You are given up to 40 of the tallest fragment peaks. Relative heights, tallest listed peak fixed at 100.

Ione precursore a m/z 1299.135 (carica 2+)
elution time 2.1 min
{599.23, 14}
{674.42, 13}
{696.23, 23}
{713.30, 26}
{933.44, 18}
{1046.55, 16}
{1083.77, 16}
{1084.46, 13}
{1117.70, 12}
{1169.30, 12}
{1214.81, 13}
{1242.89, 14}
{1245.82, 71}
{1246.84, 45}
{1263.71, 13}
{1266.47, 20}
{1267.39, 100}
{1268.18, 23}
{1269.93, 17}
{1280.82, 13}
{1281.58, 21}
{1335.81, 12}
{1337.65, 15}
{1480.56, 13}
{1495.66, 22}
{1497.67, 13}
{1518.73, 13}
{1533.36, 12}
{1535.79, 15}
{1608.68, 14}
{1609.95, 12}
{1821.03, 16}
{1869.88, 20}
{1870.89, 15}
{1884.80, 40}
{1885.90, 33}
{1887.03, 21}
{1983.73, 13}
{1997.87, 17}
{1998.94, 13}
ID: FPDPAANP(+15.99)YLC(+57.02)FAALLM(+15.99)AGLDGIK
Assignment confidence: possible, 40%
Fragment assignments: y_9 = 933.44; y_10 = 1046.55; y_11 = 1117.70; y_13 = 1335.81; y_14 = 1495.66; y_15 = 1608.68; y_17 = 1884.80; y_18 = 1998.94; b_6 = 599.23; b_7 = 713.30; b_13 = 1480.56; b_7-NH3 = 696.23; b_10-H2O = 1084.46; y_17 iso1 = 1885.90

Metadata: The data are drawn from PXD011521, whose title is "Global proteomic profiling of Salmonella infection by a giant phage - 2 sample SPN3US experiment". The protein sample was treated with trypsin for digestion. Instrument = LTQ Orbitrap Velos. Low-resolution MS/MS; allow 0.5 m/z on fragment masses.